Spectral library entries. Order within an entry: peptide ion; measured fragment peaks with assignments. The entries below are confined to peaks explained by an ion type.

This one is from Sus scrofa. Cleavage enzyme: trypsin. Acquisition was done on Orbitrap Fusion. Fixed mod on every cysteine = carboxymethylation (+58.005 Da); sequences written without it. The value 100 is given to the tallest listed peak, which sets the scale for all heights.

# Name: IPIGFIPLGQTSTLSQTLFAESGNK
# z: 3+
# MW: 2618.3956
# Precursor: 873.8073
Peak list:
mz 1181.582 intensity 100 (y_11)
mz 641.407 intensity 97 (b_6)
mz 752.361 intensity 83 (y_7)
mz 966.490 intensity 77 (y_9)
mz 865.443 intensity 61 (y_8)
mz 528.321 intensity 52 (b_5)
mz 1036.627 intensity 51 (b_10)
mz 605.292 intensity 47 (y_6)
mz 405.210 intensity 43 (y_4)
mz 851.539 intensity 37 (b_8)
mz 1094.557 intensity 30 (y_10)
mz 534.261 intensity 30 (y_5)
mz 1077.535 intensity 27 (y_10-NH3)
mz 1307.739 intensity 26 (b_13-H2O)
mz 1325.747 intensity 21 (b_13)
mz 318.181 intensity 19 (y_3)
mz 396.225 intensity 18 (PLGQ internal)
mz 261.156 intensity 16 (y_2)
P(correct): 99%

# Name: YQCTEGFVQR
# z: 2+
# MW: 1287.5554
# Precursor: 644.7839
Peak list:
mz 997.447 intensity 100 (y_8)
mz 136.076 intensity 55 (immonium Y)
mz 606.340 intensity 28 (y_5)
mz 292.130 intensity 26 (b_2)
mz 836.427 intensity 23 (y_7)
mz 175.119 intensity 20 (y_1)
mz 735.381 intensity 15 (y_6)
mz 1108.478 intensity 13 (y_9-NH3)
mz 275.104 intensity 10 (b_2-NH3)
P(correct): 99%

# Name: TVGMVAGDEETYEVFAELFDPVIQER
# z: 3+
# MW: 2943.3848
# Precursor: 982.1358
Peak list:
mz 741.430 intensity 100 (y_6)
mz 1003.526 intensity 73 (y_8)
mz 856.457 intensity 46 (y_7)
mz 1382.582 intensity 27 (b_13)
mz 1116.608 intensity 22 (y_9)
mz 1245.651 intensity 20 (y_10)
mz 1316.684 intensity 14 (y_11)
mz 1481.653 intensity 12 (b_14)
mz 432.222 intensity 12 (y_3)
mz 348.156 intensity 10 (FAE internal)
mz 1090.479 intensity 10 (b_11)
mz 545.308 intensity 8 (y_4)
mz 1072.469 intensity 7 (b_11-H2O)
mz 488.258 intensity 6 (b_5)
mz 219.114 intensity 6 (FA internal)
mz 1364.565 intensity 6 (b_13-H2O)
mz 201.087 intensity 6 (AE internal)
mz 470.245 intensity 6 (b_5-H2O)
mz 541.286 intensity 6 (b_6-H2O)
mz 989.431 intensity 6 (b_10)
mz 371.219 intensity 6 (y_6++)
mz 1253.534 intensity 5 (b_12)
mz 293.114 intensity 5 (YE internal)
mz 1235.527 intensity 5 (b_12-H2O)
mz 191.118 intensity 4 (FA-CO internal)
mz 258.146 intensity 4 (b_3)
P(correct): 99%

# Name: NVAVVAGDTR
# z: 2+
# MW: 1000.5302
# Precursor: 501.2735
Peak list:
mz 788.433 intensity 100 (y_8)
mz 186.125 intensity 92 (a_2)
mz 276.168 intensity 71 (y_2)
mz 214.120 intensity 52 (b_2)
mz 618.326 intensity 47 (y_6)
mz 285.158 intensity 42 (b_3)
mz 717.394 intensity 39 (y_7)
mz 519.257 intensity 27 (y_5)
mz 175.120 intensity 24 (y_1)
mz 143.119 intensity 17 (VA-CO internal)
mz 244.094 intensity 16 (AGD internal)
mz 448.220 intensity 12 (y_4)
mz 171.114 intensity 11 (VA internal)
P(correct): 99%